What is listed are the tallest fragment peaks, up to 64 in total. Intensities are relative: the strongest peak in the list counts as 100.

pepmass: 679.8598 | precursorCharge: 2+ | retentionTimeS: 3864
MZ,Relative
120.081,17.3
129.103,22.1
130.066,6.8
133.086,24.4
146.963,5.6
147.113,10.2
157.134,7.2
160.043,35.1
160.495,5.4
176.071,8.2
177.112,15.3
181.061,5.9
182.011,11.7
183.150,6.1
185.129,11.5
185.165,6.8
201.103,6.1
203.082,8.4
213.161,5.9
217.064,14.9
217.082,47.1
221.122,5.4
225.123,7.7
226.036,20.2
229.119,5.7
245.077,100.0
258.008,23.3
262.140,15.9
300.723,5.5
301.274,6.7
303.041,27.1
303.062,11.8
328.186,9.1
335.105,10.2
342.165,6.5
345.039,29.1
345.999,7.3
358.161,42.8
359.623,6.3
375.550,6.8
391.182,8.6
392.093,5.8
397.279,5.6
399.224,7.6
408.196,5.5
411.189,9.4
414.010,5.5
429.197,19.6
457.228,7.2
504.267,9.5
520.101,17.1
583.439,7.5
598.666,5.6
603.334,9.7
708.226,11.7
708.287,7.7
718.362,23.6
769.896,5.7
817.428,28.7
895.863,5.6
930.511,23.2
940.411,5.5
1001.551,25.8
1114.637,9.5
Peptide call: DELALVDVLEDK
Estimated probability: 50%
Alternative assignments: DELALVDVIEDK [50%]
Marked peaks (top candidate): 245.077 is b2, 217.082 is a2, 358.161 is b3, 817.428 is y7, 1001.551 is y9, 718.362 is y6, 930.511 is y8, 129.103 is y1-H2O, 429.197 is b4, 262.140 is y2, 185.129 is int(LA), 147.113 is y1, 603.334 is y5, 1114.637 is y10, 504.267 is y4, 411.189 is b4-H2O, 328.186 is int(LVD), 391.182 is y3, 399.224 is int(ALVD), 457.228 is int(DVLE), 157.134 is int(LA-CO), 185.165 is int(LV-CO), 213.161 is int(LV), 397.279 is int(LALV)

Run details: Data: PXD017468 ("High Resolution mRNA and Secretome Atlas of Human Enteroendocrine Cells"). The sample comes from Homo sapiens. Experimental condition: material: organoid conditioned medium; treatment: forskolin; dose: 10 µM; time: 24 h secretion after 5 days differentiation; extract: 10 kDa filtrate, endogenous peptides. Peptides were generated by digestion with trypsin. Tandem mass spectra were obtained on Q Exactive HF by means of HCD fragmentation.